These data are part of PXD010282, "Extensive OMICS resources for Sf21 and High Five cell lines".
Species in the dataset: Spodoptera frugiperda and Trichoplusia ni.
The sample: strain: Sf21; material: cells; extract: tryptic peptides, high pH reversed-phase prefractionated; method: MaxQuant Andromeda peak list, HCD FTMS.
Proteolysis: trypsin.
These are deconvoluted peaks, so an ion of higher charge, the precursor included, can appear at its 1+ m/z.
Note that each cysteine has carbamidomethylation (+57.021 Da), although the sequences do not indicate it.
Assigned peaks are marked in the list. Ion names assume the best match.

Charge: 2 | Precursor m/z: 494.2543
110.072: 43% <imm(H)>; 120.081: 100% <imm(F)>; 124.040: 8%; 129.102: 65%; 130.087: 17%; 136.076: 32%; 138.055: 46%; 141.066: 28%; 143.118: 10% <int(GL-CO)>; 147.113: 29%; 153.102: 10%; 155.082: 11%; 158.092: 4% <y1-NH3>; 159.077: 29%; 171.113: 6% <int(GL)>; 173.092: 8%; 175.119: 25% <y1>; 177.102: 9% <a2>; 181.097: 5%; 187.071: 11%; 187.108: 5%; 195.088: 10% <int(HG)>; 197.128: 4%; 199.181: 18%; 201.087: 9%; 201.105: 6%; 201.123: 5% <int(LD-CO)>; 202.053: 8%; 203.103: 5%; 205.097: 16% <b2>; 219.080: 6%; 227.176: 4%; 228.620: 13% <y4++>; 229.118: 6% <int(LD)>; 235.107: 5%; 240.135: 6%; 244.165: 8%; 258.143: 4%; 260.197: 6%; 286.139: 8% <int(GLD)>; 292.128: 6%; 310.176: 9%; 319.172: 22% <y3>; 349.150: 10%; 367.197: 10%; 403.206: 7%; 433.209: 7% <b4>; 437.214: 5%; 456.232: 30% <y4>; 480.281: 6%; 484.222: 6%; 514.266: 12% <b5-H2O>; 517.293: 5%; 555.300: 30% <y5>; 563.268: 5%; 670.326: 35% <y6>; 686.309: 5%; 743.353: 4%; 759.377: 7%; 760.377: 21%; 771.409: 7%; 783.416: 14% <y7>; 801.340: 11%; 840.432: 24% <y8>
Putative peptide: FGLDVHGSR - 0.99
PTMs: none | Calculated mass: 986.4934 Da | Mass error: +0.7 ppm | Share of listed intensity explained: 45% | Bonds covered: 7 of 8 | Precursor neutral mass: 986.494 Da